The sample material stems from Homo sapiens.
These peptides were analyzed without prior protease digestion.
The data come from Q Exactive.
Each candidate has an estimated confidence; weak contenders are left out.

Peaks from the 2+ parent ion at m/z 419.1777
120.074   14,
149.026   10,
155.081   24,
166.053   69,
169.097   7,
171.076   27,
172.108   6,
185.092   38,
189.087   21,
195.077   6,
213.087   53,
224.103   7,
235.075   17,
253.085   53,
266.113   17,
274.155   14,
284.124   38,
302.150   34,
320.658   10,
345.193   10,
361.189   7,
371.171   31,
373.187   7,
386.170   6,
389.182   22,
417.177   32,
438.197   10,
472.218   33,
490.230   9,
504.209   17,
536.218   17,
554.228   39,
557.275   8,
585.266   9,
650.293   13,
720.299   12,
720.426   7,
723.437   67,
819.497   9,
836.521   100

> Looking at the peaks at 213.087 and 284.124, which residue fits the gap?
Gap of 71.037 observed, consistent with residue mass 71.037 for alanine (A).

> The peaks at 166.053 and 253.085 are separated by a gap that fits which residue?
A difference of 87.032 is observed; it matches serine (S), residue mass 87.032.

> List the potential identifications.
DPAPGFSM[Oxidation] (high, 99%)

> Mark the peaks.
166.05 is y1; 185.09 is a2; 189.09 is y2-CH4SO; 195.08 is b2-H2O; 213.09 is b2; 235.08 is y2-H2O; 253.09 is y2; 266.11 is b3-H2O; 284.12 is b3; 302.15 is int. PGF; 373.19 is int. APGF; 389.18 is int. PGFS; 438.20 is b5; 490.23 is y5-CH4SO; 536.22 is y5-H2O; 554.23 is y5; 557.28 is a6; 585.27 is b6

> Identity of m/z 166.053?
At m/z 166.053 the ion is y1, which denotes the last residue (M), charge 1+.